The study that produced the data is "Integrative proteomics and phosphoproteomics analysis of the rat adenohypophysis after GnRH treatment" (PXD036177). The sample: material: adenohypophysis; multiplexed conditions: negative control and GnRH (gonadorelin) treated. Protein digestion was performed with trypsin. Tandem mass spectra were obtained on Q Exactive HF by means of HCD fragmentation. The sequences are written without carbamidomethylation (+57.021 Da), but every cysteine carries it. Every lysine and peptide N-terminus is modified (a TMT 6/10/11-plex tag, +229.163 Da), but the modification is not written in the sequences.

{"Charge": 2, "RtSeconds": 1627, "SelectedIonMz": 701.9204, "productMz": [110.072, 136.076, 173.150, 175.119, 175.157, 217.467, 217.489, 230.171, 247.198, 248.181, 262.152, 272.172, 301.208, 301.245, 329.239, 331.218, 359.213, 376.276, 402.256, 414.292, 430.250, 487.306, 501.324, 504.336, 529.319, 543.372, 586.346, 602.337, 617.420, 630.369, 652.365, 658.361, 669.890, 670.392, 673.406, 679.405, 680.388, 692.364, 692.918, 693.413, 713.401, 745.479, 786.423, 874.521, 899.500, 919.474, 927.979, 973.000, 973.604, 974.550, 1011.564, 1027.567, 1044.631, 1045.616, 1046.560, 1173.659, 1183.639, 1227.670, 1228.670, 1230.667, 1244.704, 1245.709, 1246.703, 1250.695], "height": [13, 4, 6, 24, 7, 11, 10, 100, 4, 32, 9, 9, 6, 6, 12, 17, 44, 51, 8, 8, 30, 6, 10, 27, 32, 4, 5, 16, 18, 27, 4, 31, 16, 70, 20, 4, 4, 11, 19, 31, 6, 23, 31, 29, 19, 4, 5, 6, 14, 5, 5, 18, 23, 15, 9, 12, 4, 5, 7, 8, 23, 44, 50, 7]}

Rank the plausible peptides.
EAVEQLQK (confidence 99%)

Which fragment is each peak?
376.276  y1
504.336  y2
617.420  y3
745.479  y4
874.521  y5
973.604  y6
487.306  y6++
1044.631  y7
359.213  b1
430.250  b2
529.319  b3
658.361  b4
786.423  b5
899.500  b6
1027.567  b7
331.218  a1
402.256  a2
501.324  a3
630.369  a4
692.918  parent-H2O++
693.413  parent-NH3++
230.171  cleaved tag

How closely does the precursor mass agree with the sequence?
The calculated value is m/z 701.9189, and the resulting error is +2.1 ppm.